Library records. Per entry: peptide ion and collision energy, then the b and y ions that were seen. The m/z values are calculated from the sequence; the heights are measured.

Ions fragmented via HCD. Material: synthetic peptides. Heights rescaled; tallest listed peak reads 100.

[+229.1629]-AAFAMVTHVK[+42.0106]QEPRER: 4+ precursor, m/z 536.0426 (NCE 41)
- 175.119 | 29 (y1)
- 279.161 | 40 (y4++)
- 301.207 | 14 (b1)
- 304.162 | 5 (y2)
- 372.244 | 41 (b2)
- 407.555 | 10 (y9+++)
- 407.712 | 2 (y6++)
- 492.765 | 18 (y7++)
- 519.313 | 67 (b3)
- 529.786 | 2 (b8++)
- 542.299 | 31 (y8++)
- 557.315 | 16 (y4)
- 590.350 | 100 (b4)
- 610.828 | 15 (y9++)
- 661.352 | 19 (y10++)
- 710.886 | 7 (y11++)
- 721.390 | 45 (b5)
- 814.417 | 4 (y6)
- 820.459 | 7 (b6)
- 921.507 | 6 (b7)
- 984.522 | 5 (y7)
- 1083.591 | 3 (y8)

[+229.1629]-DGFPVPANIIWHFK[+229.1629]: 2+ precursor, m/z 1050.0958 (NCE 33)
- 345.197 | 29 (b1)
- 376.276 | 33 (y1)
- 402.219 | 22 (b2)
- 523.344 | 53 (y2)
- 549.287 | 100 (b3)
- 646.340 | 20 (b4)
- 660.403 | 56 (y3)
- 677.895 | 23 (y9++)
- 745.408 | 85 (b5)
- 775.956 | 10 (y11++)
- 788.927 | 5 (b12++)
- 846.482 | 46 (y4)
- 849.490 | 2 (y12++)
- 862.462 | 4 (b13++)
- 878.001 | 6 (y13++)
- 913.498 | 6 (b7)
- 959.566 | 17 (y5)
- 1027.541 | 15 (b8)
- 1072.651 | 6 (y6)
- 1140.625 | 14 (b9)
- 1186.693 | 5 (y7)
- 1253.709 | 16 (b10)
- 1257.731 | 2 (y8)
- 1354.783 | 42 (y9)
- 1439.788 | 5 (b11)
- 1453.852 | 3 (y10)
- 1550.905 | 21 (y11)
- 1576.847 | 3 (b12)
- 1754.994 | 3 (y13)

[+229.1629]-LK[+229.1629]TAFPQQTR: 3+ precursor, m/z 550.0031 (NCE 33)
- 175.119 | 39 (y1)
- 276.167 | 4 (y2)
- 315.172 | 8 (y5++)
- 343.254 | 7 (b1)
- 350.760 | 14 (b2++)
- 401.284 | 14 (b3++)
- 404.225 | 3 (y3)
- 436.802 | 49 (b4++)
- 510.336 | 100 (b5++)
- 532.284 | 2 (y4)
- 558.863 | 5 (b6++)
- 622.892 | 30 (b7++)
- 629.337 | 37 (y5)
- 653.377 | 22 (y9++)
- 686.921 | 19 (b8++)
- 737.445 | 13 (b9++)
- 776.405 | 16 (y6)
- 847.442 | 6 (y7)
- 948.490 | 6 (y8)
- 1019.665 | 5 (b5)

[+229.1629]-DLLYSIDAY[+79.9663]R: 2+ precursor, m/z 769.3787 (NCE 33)
- 175.119 | 37 (y1)
- 345.197 | 55 (b1)
- 418.149 | 5 (y2)
- 458.281 | 37 (b2)
- 489.186 | 100 (y3)
- 571.365 | 53 (b3)
- 604.213 | 12 (y4)
- 717.297 | 9 (y5)
- 734.429 | 35 (b4)
- 804.329 | 25 (y6)
- 821.461 | 22 (b5)
- 934.545 | 8 (b6)
- 967.392 | 29 (y7)
- 1049.572 | 48 (b7)
- 1080.476 | 16 (y8)
- 1120.609 | 9 (b8)
- 1193.560 | 19 (y9)
- 1363.638 | 8 (b9)

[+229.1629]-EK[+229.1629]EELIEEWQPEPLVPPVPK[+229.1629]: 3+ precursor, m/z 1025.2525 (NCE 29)
- 376.276 | 2 (y1)
- 383.755 | 35 (y5++)
- 473.328 | 38 (y2)
- 487.782 | 2 (b4++)
- 538.357 | 2 (y8++)
- 544.324 | 3 (b5++)
- 572.397 | 4 (y3)
- 600.866 | 4 (b6++)
- 651.405 | 2 (y10++)
- 665.387 | 9 (b7++)
- 669.450 | 8 (y4)
- 729.908 | 30 (b8++)
- 766.502 | 100 (y5)
- 822.948 | 17 (b9++)
- 845.513 | 1 (b3)
- 865.571 | 4 (y6)
- 872.995 | 8 (y13++)
- 886.977 | 55 (b10++)
- 974.556 | 2 (b4)
- 1000.025 | 17 (b12++)
- 1048.551 | 1 (b13++)
- 1075.708 | 11 (y8)
- 1087.640 | 4 (b5)
- 1105.093 | 6 (b14++)
- 1154.627 | 6 (b15++)
- 1200.724 | 6 (b6)
- 1301.803 | 11 (y10)
- 1329.767 | 5 (b7)
- 1458.809 | 10 (b8)
- 1644.889 | 8 (b9)
- 1744.984 | 2 (y13)
- 1772.947 | 18 (b10)
- 1999.042 | 2 (b12)

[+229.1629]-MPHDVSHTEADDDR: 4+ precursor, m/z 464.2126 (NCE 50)
- 175.119 | 72 (y1)
- 290.146 | 68 (y2)
- 298.165 | 30 (b3++)
- 355.678 | 75 (b4++)
- 361.211 | 100 (b1)
- 405.173 | 19 (y3)
- 448.729 | 4 (b6++)
- 458.263 | 24 (b2)
- 520.200 | 5 (y4)
- 591.237 | 10 (y5)
- 595.322 | 6 (b3)
- 710.349 | 14 (b4)
- 720.279 | 4 (y6)
- 809.418 | 3 (b5)
- 821.327 | 3 (y7)
- 896.450 | 1 (b6)

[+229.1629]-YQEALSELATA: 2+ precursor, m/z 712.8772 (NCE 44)
- 191.103 | 20 (y2)
- 393.234 | 21 (b1)
- 521.292 | 28 (b2)
- 650.335 | 83 (b3)
- 721.372 | 100 (b4)
- 834.456 | 38 (b5)
- 904.462 | 11 (y9)
- 921.488 | 27 (b6)
- 1032.521 | 12 (y10)
- 1050.531 | 30 (b7)
- 1163.615 | 2 (b8)

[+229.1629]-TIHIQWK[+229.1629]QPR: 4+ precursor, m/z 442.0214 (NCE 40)
- 175.119 | 29 (y1)
- 272.172 | 13 (y2)
- 291.184 | 17 (b3++)
- 331.218 | 88 (b1)
- 379.248 | 8 (y4++)
- 400.230 | 6 (y3)
- 411.755 | 3 (b5++)
- 441.261 | 1 (y8+++)
- 444.302 | 100 (b2)
- 472.287 | 21 (y5++)
- 536.317 | 28 (y6++)
- 581.361 | 34 (b3)
- 592.859 | 18 (y7++)
- 661.388 | 3 (y8++)
- 694.445 | 3 (b4)
- 757.488 | 2 (y4)
- 943.568 | 3 (y5)
- 1071.626 | 2 (y6)

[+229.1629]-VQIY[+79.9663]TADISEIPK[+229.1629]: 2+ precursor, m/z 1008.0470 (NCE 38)
- 329.239 | 19 (b1)
- 376.276 | 15 (y1)
- 457.297 | 24 (b2)
- 458.289 | 3 (y6++)
- 473.328 | 100 (y2)
- 570.381 | 12 (b3)
- 586.413 | 9 (y3)
- 715.455 | 4 (y4)
- 802.487 | 7 (y5)
- 813.411 | 8 (b4)
- 914.459 | 3 (b5)
- 985.496 | 4 (b6)
- 1030.598 | 2 (y7)
- 1100.523 | 18 (b7)
- 1202.683 | 3 (y9)
- 1213.607 | 5 (b8)
- 1300.639 | 2 (b9)
- 1429.681 | 6 (b10)
- 1542.765 | 4 (b11)

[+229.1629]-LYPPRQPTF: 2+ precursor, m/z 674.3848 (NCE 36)
- 166.086 | 3 (y1)
- 267.134 | 12 (y2)
- 343.254 | 66 (b1)
- 364.187 | 13 (y3)
- 421.730 | 2 (y7++)
- 428.766 | 32 (b5++)
- 492.245 | 2 (y4)
- 492.795 | 9 (b6++)
- 506.318 | 100 (b2)
- 541.321 | 2 (b7++)
- 591.845 | 4 (b8++)
- 603.370 | 7 (b3)
- 648.346 | 5 (y5)
- 745.399 | 13 (y6)
- 842.452 | 71 (y7)
- 856.524 | 6 (b5)
- 984.583 | 2 (b6)
- 1005.515 | 45 (y8)